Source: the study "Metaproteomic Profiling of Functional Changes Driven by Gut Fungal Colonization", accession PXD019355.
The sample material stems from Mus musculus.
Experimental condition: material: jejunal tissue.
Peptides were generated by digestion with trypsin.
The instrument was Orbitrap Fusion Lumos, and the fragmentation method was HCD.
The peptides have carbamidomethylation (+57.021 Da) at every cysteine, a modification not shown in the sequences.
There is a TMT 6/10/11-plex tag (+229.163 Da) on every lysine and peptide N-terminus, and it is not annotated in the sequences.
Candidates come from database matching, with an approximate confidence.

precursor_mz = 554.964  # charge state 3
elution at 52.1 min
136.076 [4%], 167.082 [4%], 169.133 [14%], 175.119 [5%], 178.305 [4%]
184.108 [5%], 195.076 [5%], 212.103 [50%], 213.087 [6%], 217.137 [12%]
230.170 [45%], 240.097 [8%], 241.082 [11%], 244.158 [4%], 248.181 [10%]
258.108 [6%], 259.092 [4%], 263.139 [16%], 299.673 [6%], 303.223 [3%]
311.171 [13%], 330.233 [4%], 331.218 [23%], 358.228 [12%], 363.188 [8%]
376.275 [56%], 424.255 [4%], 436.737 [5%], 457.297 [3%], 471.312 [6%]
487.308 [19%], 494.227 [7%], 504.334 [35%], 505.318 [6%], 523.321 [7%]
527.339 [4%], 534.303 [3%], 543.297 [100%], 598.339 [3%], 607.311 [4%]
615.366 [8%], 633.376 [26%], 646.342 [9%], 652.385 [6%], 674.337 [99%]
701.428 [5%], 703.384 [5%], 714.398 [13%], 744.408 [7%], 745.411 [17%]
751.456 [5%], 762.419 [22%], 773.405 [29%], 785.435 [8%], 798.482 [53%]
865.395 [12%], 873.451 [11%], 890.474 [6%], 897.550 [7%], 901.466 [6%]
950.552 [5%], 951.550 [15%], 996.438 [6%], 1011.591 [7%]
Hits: {"TPDMVQEEQK": "99%"}
Theoretical neutral mass: 1661.8700 Da
Intensity explained: 61%
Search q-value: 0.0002
Peptide ends: one end was not made by the enzyme
Order not fixed by the main ion series: P2-D3
Peak assignments: 376.275 [y1+], 504.334 [y2+], 633.376 [y3+], 762.419 [y4+], 890.474 [y5+], 331.218 [b1+], 543.297 [b3+], 674.337 [b4+], 773.405 [b5+], 901.466 [b6+], 487.308 [y2-NH3+], 244.158 [y2-NH3++], 615.366 [y3-H2O+], 744.408 [y4-H2O+], 873.451 [y5-NH3+], 436.737 [y5-H2O++], 303.223 [a1+], 646.342 [a4+], 745.411 [a5+], 213.087 [internal-PD], 240.097 [internal-QE-H2O], 241.082 [internal-EE-H2O], 258.108 [internal-QE], 259.092 [internal-EE], 230.170 [cleaved tag]